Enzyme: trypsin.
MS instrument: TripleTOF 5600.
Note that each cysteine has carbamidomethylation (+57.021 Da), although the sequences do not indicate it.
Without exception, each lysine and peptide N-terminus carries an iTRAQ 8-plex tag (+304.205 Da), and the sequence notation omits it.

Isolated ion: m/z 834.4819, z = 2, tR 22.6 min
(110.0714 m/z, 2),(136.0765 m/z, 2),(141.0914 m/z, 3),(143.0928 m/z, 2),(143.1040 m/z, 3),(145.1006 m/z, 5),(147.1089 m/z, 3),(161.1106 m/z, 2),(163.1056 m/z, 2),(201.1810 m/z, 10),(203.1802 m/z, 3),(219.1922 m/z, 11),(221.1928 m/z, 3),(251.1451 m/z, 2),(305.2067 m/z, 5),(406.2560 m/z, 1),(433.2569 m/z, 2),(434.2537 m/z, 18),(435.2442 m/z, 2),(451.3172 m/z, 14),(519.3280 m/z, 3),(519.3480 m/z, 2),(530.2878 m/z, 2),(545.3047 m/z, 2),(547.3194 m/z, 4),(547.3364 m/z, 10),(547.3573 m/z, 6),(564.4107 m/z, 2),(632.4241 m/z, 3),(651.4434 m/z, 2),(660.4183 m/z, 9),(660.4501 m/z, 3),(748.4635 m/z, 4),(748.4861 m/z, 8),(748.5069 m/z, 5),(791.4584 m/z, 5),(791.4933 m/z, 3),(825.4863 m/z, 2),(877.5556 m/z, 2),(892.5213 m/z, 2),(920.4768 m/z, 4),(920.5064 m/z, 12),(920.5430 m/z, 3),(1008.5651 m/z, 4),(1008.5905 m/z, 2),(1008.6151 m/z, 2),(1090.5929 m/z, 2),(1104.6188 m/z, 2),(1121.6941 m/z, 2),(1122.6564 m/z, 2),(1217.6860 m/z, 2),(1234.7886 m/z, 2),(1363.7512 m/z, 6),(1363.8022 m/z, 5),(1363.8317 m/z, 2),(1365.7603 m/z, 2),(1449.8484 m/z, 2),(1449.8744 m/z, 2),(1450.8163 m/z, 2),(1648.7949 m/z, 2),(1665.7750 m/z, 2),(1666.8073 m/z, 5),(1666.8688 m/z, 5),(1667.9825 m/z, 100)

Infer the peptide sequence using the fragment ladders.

The precursor's neutral mass is 1666.949 Da, given m/z 834.4819 and charge 2+.

y ladder, starting at 19.018 for water plus a proton, read from the C-terminus:
y1 451.3172: +432.2994 = K(+304.21)
y2 564.4107: +113.0935 = L/I
y3 651.4434: +87.0327 = S
y4 748.4861: +97.0427 = P
y6 1008.5651: +260.0790 = tentatively E + M, order unknown
Gap between the last y ion and the whole peptide (MH+): 659.39 = a gap that this step does not resolve

Here is the b series, read from the N-terminus and starting from a proton (1.007):
b1 434.2537: +433.2464 = E with the terminal +304.21
b2 547.3364: +113.0827 = L/I
b3 660.4183: +113.0819 = L/I
b4 791.4584: +131.0401 = M
b5 920.5064: +129.0480 = E
b 1217.6860: +297.1796 = a gap that this step does not resolve
Last b ion to MH+ minus water: 432.26 = K(+304.21)

The peptide that matches is ELIMEPSIK, with a calculated mass of 1666.979 Da. The mass differences alone cannot distinguish L from I.

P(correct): 99%
Ions assigned:
- y1, 451.3172
- y2, 564.4107
- y3, 651.4434
- y4, 748.4861
- y6, 1008.5651
- b1, 434.2537
- b2, 547.3364
- b3, 660.4183
- b4, 791.4584
- b5, 920.5064
- b8, 1217.6860
- y7-NH3, 1104.6188
- a1, 406.2560
- a2, 519.3480
- a3, 632.4241
- precursor-H2O 2+, 825.4863
- precursor, 1667.9825